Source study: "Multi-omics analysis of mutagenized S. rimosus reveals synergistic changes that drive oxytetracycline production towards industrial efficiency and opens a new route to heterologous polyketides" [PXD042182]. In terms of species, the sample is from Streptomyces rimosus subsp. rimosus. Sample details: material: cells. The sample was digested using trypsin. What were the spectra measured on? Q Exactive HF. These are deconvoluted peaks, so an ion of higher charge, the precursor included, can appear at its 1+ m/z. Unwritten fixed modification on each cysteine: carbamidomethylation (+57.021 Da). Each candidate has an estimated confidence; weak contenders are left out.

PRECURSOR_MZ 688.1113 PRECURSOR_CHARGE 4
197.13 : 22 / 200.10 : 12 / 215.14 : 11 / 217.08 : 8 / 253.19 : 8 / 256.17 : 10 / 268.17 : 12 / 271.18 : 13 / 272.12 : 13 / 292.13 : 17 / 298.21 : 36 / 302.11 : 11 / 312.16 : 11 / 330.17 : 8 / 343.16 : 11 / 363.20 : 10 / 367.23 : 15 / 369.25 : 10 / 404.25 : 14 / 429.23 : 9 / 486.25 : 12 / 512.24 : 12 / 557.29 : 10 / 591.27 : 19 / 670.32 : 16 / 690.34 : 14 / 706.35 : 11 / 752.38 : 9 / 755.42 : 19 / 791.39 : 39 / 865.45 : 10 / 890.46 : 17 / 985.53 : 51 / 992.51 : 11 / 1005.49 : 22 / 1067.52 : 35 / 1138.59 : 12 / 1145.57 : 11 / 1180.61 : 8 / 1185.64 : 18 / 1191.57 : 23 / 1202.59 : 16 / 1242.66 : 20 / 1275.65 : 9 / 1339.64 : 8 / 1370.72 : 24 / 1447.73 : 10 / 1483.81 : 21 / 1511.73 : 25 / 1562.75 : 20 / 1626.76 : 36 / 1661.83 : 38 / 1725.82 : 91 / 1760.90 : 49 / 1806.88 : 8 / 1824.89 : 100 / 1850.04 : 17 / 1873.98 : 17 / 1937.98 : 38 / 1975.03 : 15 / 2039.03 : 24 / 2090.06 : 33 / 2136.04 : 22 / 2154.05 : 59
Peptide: ALLAAGVDTLVVDTAHGHQESM[+15.9949]ISAVK [very likely]
Modifications: oxidation on M22 | Chemical formula: C118H197N33O40S | Monoisotopic mass: 2748.4116 Da | Mass error: +1.6 ppm | Cleavages seen: 13 of 26 | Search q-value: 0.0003 | Protein match: GMP reductase (guaB3, A0ABY3ZAC7) | Location: 233-259 | Organism: Streptomyces rimosus
Identified fragments:
1824.89 → y17
1725.82 → y16
2154.05 → y20
1760.90 → y17-CH4SO
1661.83 → y16-CH4SO
1937.98 → y18
298.21 → b3
1626.76 → y15
2090.06 → y20-CH4SO
1511.73 → y14
2039.03 → y19
2136.04 → y20-H2O
1873.98 → y18-CH4SO
1202.59 → y11
670.32 → y12(2+)
1975.03 → y19-CH4SO
404.25 → y4
272.12 → int(GVD)
1138.59 → y11-CH4SO
200.10 → int(AAG)
343.16 → int(AGVD)
312.16 → int(DTL-H2O)
1145.57 → y10
256.17 → int(LAA)
1447.73 → y14-CH4SO
369.25 → b4
429.23 → int(VDTL)
1806.88 → y17-H2O
1339.64 → y12
330.17 → int(DTL)